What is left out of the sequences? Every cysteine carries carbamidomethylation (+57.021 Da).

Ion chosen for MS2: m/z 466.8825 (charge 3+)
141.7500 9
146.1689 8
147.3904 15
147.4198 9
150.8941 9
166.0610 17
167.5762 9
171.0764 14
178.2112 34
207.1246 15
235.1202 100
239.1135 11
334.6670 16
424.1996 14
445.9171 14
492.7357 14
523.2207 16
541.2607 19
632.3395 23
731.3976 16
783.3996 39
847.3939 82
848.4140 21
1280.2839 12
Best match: ESTPHPNIDNM(+15.99)K (confidence 90%)
Mass error: +0.8 ppm; Matched intensity: 34%; Bonds covered: 4 of 11; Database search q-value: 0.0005; Species: Trichoplusia ni; Neutral mass: 1397.626 Da; Order not fixed by the main ion series: E1-T3, P6-I8, D9-K12
Peaks accounted for: 523.2207 [y4], 847.3939 [y7 +PNI], 424.1996 [y7^2+], 492.7357 [y8^2+ +H], 541.2607 [y9^2+ +P], 783.3996 [y7-CH4SO]

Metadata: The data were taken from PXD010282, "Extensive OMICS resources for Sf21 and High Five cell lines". Organisms in this study: Spodoptera frugiperda and Trichoplusia ni. Peptides were generated by digestion with trypsin. Where isotope peaks gave a fragment's charge, it was converted to its singly charged m/z.